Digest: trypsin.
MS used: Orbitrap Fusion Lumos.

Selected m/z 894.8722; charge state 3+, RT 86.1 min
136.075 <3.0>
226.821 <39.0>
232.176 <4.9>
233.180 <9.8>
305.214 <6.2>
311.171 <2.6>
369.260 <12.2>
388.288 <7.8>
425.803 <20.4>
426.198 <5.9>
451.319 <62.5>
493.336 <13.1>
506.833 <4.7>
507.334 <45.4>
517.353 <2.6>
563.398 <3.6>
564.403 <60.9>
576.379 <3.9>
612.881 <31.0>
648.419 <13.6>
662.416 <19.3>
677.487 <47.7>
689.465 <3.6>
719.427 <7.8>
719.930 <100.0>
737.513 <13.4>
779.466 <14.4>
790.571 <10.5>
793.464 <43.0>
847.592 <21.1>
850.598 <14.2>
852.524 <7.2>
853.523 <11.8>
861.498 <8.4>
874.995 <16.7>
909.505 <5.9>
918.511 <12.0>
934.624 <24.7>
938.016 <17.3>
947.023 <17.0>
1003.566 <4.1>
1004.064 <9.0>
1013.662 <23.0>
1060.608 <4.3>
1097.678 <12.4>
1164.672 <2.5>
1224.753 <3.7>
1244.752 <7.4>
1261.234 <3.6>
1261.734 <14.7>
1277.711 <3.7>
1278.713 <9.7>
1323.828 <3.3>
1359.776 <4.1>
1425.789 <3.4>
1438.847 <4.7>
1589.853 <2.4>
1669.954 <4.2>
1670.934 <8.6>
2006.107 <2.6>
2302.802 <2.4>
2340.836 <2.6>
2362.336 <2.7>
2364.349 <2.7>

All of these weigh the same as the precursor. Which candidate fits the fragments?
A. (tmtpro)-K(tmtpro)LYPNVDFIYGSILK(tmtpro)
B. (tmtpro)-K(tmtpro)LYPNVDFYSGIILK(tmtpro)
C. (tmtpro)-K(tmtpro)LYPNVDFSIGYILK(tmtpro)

(B)

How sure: very strong
Matched peaks: 136.075 = imm. Y; 305.214 = intact tag; 311.171 = int(PNV); 369.260 = b1(2+); 425.803 = b2(2+); 426.198 = int(PNVD); 451.319 = y1; 507.334 = b3(2+); 564.403 = y2; 612.881 = b5(2+); 662.416 = b6(2+); 677.487 = y3; 719.930 = b7(2+); 737.513 = b1; 790.571 = y4; 793.464 = b8(2+); 847.592 = y5; 850.598 = b2; 874.995 = b9(2+); 909.505 = b10-H2O(2+); 918.511 = b10(2+); 934.624 = y6; 938.016 = b11-H2O(2+); 947.023 = b11(2+); 1003.566 = b12(2+); 1004.064 = b12(2+) M+1; 1013.662 = b3; 1097.678 = y7; 1224.753 = b5; 1244.752 = y8; 1323.828 = b6; 1359.776 = y9; 1438.847 = b7; 1669.954 = y12; 2006.107 = b12